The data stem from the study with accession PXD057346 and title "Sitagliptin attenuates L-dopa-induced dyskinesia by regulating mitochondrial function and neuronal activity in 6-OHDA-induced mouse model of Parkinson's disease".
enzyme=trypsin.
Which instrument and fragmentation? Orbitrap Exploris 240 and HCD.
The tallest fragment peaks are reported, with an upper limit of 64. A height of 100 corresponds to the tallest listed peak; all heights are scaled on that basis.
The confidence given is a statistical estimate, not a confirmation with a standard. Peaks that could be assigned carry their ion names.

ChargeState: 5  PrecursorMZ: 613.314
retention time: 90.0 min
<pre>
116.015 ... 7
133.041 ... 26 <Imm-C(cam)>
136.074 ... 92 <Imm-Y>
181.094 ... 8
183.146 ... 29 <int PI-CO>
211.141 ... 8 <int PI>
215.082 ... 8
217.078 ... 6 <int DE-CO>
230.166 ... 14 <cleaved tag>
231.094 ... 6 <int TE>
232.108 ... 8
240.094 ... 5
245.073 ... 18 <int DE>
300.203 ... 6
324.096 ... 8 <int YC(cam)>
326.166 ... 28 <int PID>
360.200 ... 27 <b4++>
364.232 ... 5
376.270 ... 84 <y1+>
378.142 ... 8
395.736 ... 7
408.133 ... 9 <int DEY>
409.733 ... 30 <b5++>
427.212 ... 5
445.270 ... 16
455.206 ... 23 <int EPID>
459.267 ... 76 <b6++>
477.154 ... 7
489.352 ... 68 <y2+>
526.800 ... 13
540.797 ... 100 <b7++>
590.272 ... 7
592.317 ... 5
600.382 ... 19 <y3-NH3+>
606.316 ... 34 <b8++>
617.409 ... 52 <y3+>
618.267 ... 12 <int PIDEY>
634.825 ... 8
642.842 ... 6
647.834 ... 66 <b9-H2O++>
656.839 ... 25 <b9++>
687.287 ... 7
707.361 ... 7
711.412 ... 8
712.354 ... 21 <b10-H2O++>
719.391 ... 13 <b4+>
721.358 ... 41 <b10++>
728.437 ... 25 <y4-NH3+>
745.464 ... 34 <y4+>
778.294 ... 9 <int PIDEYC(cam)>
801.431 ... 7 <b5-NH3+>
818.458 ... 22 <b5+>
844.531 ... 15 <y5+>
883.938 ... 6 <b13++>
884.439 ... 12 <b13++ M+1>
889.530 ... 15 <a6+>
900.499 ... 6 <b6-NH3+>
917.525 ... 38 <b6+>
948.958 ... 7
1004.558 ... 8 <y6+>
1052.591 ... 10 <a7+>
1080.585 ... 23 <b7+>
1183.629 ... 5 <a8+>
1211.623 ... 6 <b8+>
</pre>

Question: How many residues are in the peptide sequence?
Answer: Peptide length = 21 residues.

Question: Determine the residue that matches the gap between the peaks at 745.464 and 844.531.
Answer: Gap: 99.067 | Match: valine (V) | Residue mass: 99.068

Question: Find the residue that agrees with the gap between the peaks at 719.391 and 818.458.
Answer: The peaks are 99.067 apart, matching valine (V) with residue mass 99.068.

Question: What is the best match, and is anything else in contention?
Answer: (tmt)-RGFEVVYMTEPIDEYC(cam)VQQLK(tmt)
Estimated confidence: 99%
Not ruled out: none

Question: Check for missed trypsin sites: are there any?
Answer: It contains 1, located after R1.